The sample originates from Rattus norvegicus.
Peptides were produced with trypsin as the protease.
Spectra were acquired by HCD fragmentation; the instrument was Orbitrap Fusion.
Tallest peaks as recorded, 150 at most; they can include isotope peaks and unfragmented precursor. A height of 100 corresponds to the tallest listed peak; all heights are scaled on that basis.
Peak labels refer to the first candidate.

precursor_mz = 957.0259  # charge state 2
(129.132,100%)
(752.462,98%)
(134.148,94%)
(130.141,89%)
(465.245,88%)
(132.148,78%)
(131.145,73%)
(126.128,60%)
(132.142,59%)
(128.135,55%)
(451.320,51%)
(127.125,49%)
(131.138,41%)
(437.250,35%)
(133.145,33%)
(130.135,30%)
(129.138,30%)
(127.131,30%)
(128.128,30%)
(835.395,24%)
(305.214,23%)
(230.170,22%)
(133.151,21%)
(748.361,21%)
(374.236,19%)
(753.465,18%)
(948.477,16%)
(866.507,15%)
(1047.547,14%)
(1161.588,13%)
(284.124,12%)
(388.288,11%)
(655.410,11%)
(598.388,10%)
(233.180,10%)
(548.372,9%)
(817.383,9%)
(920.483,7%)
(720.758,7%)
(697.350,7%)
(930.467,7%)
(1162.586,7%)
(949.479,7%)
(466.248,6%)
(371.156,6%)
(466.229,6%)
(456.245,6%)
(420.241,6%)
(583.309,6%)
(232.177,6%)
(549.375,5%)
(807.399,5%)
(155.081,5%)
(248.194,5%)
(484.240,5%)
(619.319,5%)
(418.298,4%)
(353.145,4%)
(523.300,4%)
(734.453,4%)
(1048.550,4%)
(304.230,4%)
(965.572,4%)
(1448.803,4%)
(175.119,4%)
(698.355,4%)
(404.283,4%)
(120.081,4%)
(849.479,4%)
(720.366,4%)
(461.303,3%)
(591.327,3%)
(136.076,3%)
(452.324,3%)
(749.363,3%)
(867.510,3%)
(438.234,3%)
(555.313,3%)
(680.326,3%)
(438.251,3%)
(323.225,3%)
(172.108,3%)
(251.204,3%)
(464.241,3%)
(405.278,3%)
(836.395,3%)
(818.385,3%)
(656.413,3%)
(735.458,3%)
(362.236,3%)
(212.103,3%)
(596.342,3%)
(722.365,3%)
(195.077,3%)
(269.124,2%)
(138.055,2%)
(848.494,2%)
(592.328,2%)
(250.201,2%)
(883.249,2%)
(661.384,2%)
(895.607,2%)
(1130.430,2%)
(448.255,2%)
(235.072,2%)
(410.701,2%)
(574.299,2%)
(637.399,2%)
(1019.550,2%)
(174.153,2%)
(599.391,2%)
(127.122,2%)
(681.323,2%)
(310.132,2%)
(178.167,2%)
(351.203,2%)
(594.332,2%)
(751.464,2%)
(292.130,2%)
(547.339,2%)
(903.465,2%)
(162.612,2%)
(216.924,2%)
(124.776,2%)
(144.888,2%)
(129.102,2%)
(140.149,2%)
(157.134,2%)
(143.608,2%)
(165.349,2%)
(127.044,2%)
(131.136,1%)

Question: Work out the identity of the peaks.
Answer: 451.320 = y1, 598.388 = y2, 655.410 = y3, 752.462 = y4, 866.507 = y5, 965.572 = y6, 1448.803 = y11, 465.245 = b1, 619.319 = b3, 748.361 = b4, 835.395 = b5, 948.477 = b6, 1047.547 = b7, 1161.588 = b8, 637.399 = y3-H2O, 734.453 = y4-H2O, 849.479 = y5-NH3, 817.383 = b5-H2O, 930.467 = b6-H2O, 437.250 = a1, 591.327 = a3, 720.366 = a4, 807.399 = a5, 920.483 = a6, 1019.550 = a7, 155.081 = int. PG, 212.103 = int. NP, 269.124 = int. NPG, 284.124 = int. PGE, 371.156 = int. PGES, 484.240 = int. PGESL, 583.309 = int. PGESLV, 120.081 = immonium F, 305.214 = tag ion, 126.128 = reporter ion, 127.122 = reporter ion, 127.125 = reporter ion, 127.131 = reporter ion, 128.128 = reporter ion, 128.135 = reporter ion, 129.132 = reporter ion, 129.138 = reporter ion, 130.135 = reporter ion, 130.141 = reporter ion, 131.136 = reporter ion, 131.138 = reporter ion, 131.145 = reporter ion, 132.142 = reporter ion, 132.148 = reporter ion, 133.145 = reporter ion, 133.151 = reporter ion, 134.148 = reporter ion, 438.251 = a1 isotope, 452.324 = y1 isotope, 466.248 = b1 isotope, 592.328 = a3 isotope, 599.391 = y2 isotope, 656.413 = y3 isotope, 735.458 = y4-H2O isotope, 749.363 = b4 isotope, 753.465 = y4 isotope, 818.385 = b5-H2O isotope, 836.395 = b5 isotope, 867.510 = y5 isotope, 949.479 = b6 isotope, 1048.550 = b7 isotope, 1162.586 = b8 isotope

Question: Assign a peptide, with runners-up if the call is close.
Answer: [TMTpro]-C[Carbamidomethyl]PGESLVNPGFK[TMTpro] (high, 99%)

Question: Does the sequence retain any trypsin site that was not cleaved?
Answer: Zero missed sites.

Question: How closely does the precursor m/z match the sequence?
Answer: The calculated m/z is 957.0260, so the error is -0.1 ppm.

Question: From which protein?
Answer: PAXX, non-homologous end joining factor (Paxx, A0A0G2QC22), residues 201 to 212; it is shared, with other genes numbering 1.

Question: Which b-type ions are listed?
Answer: b1, b3, b4, b5, b6, b7 and b8.